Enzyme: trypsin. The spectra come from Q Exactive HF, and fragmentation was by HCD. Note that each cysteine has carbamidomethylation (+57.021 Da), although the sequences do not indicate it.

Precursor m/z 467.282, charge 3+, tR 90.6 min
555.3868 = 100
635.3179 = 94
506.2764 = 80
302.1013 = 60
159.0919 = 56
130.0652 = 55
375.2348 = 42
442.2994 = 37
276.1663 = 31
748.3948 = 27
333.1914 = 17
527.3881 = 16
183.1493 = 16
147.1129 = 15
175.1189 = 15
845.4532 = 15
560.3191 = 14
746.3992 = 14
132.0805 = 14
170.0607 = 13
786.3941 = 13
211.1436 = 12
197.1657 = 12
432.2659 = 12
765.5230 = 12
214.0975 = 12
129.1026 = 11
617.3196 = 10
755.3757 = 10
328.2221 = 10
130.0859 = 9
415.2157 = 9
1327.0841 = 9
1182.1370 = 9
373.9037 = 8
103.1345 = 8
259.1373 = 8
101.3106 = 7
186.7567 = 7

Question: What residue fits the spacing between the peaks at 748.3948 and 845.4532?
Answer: The separation is 97.0584, consistent with proline (P) at residue mass 97.0528.

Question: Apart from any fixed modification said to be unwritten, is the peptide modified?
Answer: None.

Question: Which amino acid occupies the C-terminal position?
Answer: R = arginine.

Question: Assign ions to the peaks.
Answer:
- 175.1189: y1 +R
- 276.1663: y2 +T
- 375.2348: y3 +V
- 506.2764: y4 +M
- 635.3179: y5 +E
- 748.3948: y6 +L
- 845.4532: y7 +P
- 442.2994: b4
- 555.3868: b5 +L
- 765.5230: b7 +PL
- 259.1373: y2-NH3
- 211.1436: b2-NH3
- 527.3881: a5
- 328.2221: int TIL

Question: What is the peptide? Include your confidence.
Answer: KVTILPLEMVTR - near certain

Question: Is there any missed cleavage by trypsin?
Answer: Yes; the enzyme missed 1, after K1.

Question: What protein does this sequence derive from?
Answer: Phosphoribosylaminoimidazole-succinocarboxamide synthase (purC, A0A3Q8C907, Liquorilactobacillus hordei), residues 81 to 92.